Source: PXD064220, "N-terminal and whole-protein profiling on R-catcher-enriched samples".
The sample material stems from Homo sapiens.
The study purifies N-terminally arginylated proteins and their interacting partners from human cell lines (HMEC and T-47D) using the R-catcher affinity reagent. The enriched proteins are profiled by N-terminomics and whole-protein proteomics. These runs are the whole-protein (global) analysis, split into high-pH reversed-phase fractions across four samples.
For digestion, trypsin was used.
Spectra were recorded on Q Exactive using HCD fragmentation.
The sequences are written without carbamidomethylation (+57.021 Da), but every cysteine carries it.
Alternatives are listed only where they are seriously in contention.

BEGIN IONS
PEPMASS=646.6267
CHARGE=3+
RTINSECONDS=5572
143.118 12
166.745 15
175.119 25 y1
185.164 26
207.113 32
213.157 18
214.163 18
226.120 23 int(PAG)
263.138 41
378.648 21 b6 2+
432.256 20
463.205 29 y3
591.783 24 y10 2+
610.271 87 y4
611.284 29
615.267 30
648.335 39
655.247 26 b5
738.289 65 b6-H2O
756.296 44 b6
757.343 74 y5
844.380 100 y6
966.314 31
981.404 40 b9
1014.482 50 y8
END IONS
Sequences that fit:
#1 [+27.9949]-HQETMTPAGLSFFQCR (prob. 80%)
#2 HQET[+27.9949]MTPAGLSFFQCR (prob. 5%)
The site of the modification is ambiguous.
Measured neutral mass: 1936.858 Da